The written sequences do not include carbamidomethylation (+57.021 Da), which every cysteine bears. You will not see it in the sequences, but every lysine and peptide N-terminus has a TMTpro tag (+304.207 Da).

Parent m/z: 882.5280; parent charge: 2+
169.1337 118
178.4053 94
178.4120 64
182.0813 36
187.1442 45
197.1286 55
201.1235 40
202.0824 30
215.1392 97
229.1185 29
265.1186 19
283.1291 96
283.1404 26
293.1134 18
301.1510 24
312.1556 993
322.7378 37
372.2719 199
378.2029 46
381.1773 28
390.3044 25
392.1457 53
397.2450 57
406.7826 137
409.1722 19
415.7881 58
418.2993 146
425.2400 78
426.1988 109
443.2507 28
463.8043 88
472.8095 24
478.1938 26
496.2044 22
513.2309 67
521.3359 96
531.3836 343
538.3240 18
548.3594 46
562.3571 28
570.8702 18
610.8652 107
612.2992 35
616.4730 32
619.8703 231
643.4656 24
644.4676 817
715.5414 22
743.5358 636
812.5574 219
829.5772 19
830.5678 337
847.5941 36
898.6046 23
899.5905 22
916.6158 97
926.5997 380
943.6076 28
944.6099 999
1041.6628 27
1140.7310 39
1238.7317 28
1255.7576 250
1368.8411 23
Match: LLIVSNPVDILTY
Match confidence: 0.90
Close rivals: LIIVSNPVDILTY - 0.05
The I/L forms fit the peaks equally well.
Molecular formula: C77[13C]7H139N15[15N]2O23 | Monoisotopic mass: 1763.0405 Da | Mass error: +0.5 ppm | Residues whose order the peaks leave open: none
Annotation for the leading candidate: 169.1337 [int PV-CO], 182.0813 [y1], 187.1442 [int LT-CO], 197.1286 [int PV], 201.1235 [int DI-CO], 202.0824 [int SN], 215.1392 [int LT], 229.1185 [int DI], 265.1186 [y2-H2O], 283.1291 [y2], 283.1404 [int VSN-H2O], 301.1510 [int VSN], 312.1556 [int PVD], 378.2029 [y3-H2O], 390.3044 [a1], 418.2993 [b1], 425.2400 [int PVDI], 426.1988 [int NPVD], 443.2507 [int DILT], 531.3836 [b2], 538.3240 [int PVDIL], 616.4730 [a3], 644.4676 [b3], 715.5414 [a4], 743.5358 [b4], 812.5574 [b5-H2O], 830.5678 [b5], 916.6158 [a6], 926.5997 [b6-H2O], 944.6099 [b6], 1041.6628 [b7], 1140.7310 [b8], 1238.7317 [b9-NH3], 1255.7576 [b9], 1368.8411 [b10]

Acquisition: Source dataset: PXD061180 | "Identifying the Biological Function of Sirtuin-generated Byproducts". Species sampled: Homo sapiens. Sample conditions: strain: HCT116; material: cell lysate; extract: soluble fraction after 48-58 °C heat gradient; multiplexed treatments: water control, O-acetyl-ADP-ribose, ADP-ribose, nicotinamide, NAD, AMP (1 mM each). Cleaved with trypsin. The instrument in this experiment was Orbitrap Fusion Lumos; ions were fragmented by HCD.